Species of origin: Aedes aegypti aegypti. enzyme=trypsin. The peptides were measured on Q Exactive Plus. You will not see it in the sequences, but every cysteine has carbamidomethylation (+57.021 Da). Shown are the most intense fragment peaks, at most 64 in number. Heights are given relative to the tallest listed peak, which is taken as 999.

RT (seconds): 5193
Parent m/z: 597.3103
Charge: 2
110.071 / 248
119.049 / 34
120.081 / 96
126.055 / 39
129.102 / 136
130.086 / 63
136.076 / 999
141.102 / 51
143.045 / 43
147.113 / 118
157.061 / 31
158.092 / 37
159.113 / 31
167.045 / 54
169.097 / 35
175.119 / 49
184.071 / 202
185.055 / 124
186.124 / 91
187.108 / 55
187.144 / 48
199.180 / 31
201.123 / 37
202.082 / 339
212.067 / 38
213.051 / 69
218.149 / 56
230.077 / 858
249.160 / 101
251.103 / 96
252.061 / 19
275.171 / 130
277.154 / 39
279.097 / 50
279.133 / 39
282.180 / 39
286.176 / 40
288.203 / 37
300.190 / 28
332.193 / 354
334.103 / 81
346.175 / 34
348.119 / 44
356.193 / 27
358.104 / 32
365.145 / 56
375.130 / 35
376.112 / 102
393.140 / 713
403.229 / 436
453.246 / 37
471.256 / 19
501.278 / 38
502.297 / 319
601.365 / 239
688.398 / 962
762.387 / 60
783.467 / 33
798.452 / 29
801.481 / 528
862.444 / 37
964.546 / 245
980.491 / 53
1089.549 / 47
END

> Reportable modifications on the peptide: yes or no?
Nope.

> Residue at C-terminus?
That is lysine (K).

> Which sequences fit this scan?
1. NDYLSVVAGGAK [firm]

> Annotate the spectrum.
147.113: y1, 218.149: y2, 275.171: y3, 332.193: y4, 403.229: y5, 502.297: y6, 601.365: y7, 688.398: y8, 801.481: y9, 964.546: y10, 230.077: b2, 393.140: b3, 129.102: y1-18, 130.086: y1-17, 201.123: y2-17, 783.467: y9-18, 212.067: b2-18, 213.051: b2-17, 375.130: b3-18, 376.112: b3-17, 202.082: a2, 365.145: a3, 159.113: int. SV-28, 169.097: int. SV-18, 187.108: int. SV, 249.160: int. YL-28, 251.103: int. DY-28, 277.154: int. YL, 279.097: int. DY, 282.180: int. LSV-18, 286.176: int. SVV, 300.190: int. LSV, 136.076: Y immonium

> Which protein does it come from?
limulus clotting factor C (AaeL_AAEL016971, J9HJ91), residues 1340 to 1351 (not unique: other genes encoding it, 1).

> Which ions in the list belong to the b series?
b2 and b3.

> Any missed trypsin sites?
No, none.

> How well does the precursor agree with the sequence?
The deviation from the calculated m/z of 597.3117 is -2.3 ppm.